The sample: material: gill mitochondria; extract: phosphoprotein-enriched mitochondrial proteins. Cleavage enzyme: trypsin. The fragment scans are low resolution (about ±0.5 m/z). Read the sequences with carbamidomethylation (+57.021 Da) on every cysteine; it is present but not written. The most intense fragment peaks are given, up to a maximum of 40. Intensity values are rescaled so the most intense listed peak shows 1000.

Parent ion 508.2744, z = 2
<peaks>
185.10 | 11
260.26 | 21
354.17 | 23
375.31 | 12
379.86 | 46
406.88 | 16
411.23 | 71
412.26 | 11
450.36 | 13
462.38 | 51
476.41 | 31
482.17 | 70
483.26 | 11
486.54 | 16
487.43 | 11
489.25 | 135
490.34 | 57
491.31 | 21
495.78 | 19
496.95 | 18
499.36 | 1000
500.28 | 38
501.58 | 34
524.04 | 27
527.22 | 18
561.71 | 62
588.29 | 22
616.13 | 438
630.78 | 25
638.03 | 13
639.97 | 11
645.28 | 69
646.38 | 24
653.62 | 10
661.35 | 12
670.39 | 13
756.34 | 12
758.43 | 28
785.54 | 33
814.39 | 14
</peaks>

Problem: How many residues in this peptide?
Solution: Residues: 9.

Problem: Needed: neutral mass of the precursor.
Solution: 1014.534 Da, which is the difference m/z − 1.00728 multiplied by 2.

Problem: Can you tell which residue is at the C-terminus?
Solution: K, lysine.

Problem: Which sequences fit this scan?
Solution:
1) QELGVNDLK | very strong, 99%

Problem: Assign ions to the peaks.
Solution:
| m/z | ion |
|---|---|
| 260.26 | y2 |
| 354.17 | b3-NH3 |
| 379.86 | y7(2+) |
| 411.23 | b4-NH3 |
| 412.26 | b4-NH3 iso1 |
| 489.25 | y4 |
| 490.34 | y4 iso1 |
| 499.36 | parent-H2O(2+) |
| 527.22 | b5 |
| 588.29 | y5 |
| 645.28 | y6 |
| 646.38 | y6 iso1 |
| 756.34 | b7 |
| 758.43 | y7 |

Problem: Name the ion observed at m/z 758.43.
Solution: The ion at m/z 758.43 is y7, corresponding to the last 7 residues (LGVNDLK), charge 1+.

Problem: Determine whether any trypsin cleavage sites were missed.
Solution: None present.